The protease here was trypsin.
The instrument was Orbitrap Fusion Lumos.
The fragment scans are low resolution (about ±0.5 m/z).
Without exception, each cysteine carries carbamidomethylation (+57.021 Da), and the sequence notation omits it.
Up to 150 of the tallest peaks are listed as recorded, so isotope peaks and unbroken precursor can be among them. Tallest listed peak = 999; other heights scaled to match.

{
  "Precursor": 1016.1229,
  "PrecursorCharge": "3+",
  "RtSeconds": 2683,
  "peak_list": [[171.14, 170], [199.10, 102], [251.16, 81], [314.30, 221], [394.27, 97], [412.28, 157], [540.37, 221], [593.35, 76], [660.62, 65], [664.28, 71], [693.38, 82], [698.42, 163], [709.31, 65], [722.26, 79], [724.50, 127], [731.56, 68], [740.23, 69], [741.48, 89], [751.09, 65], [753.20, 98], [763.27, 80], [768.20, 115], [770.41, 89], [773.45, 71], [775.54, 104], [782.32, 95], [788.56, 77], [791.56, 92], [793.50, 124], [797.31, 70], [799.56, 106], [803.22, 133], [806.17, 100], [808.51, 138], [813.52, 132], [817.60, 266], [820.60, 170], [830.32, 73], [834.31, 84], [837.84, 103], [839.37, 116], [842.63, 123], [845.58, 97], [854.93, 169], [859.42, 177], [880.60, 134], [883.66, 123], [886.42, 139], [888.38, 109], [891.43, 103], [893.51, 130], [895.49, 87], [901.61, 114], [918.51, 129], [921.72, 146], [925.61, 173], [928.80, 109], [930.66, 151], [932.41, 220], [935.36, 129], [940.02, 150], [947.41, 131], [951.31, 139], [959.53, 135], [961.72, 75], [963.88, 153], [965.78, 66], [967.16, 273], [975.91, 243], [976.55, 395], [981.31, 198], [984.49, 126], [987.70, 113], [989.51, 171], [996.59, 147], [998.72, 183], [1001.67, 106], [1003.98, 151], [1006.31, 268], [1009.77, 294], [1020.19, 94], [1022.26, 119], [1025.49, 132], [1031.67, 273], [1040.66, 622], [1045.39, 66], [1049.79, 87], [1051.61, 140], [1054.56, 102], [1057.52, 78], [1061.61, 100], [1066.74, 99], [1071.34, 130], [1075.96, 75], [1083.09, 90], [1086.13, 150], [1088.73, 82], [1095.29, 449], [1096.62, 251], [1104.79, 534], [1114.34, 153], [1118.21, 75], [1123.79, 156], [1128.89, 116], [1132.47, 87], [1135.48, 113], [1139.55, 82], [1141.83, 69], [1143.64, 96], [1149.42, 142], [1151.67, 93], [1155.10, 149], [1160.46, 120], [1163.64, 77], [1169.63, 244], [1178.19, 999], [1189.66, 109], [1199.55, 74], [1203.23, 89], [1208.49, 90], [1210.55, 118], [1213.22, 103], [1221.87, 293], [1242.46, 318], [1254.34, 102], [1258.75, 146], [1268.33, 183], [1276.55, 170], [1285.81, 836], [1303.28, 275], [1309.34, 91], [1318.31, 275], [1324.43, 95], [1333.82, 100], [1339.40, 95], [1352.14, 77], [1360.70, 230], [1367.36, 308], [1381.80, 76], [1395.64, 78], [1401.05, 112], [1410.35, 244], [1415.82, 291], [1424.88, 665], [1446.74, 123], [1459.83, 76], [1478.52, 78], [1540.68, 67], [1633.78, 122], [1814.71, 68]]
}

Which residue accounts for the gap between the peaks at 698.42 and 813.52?
Here the gap is 115.10, a match for aspartate (D) with its residue mass of 115.03.

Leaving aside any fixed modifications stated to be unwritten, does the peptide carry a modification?
No, none.

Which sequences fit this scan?
VVDYSQFQESDDADEEYGRDSAPPAKK (prob. 0.99)

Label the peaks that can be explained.
1178.19 y21^2+; 1285.81 y23^2+; 1424.88 y25^2+; 1040.66 y19^2+; 1104.79 y20^2+; 1242.46 y22^2+; 1367.36 y24^2+; 817.60 y15^2+; 1096.62 b9; 975.91 y18^2+; 540.37 y5; 314.30 b3; 932.41 y17^2+; 171.14 a2; 698.42 y7; 813.52 y8; 724.50 y13^2+; 1633.78 y15; 839.37 b7; 1189.66 y11; 199.10 b2; 1254.34 b22^2+; 1395.64 b12-18; 593.35 y6-18; 664.28 a6

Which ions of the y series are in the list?
y5, y7, y8, y11, y13, y15, y17, y18, y19, y20, y21, y22, y23, y24 and y25.

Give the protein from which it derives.
Nuclear ubiquitous casein and cyclin-dependent kinase substrate 1 isoform X1 (NUCKS1, A0A6J0U226), residues 10 to 36.

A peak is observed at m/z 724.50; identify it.
m/z 724.50 corresponds to y13^2+, i.e. the last 13 residues (EEYGRDSAPPAKK), charge 2+.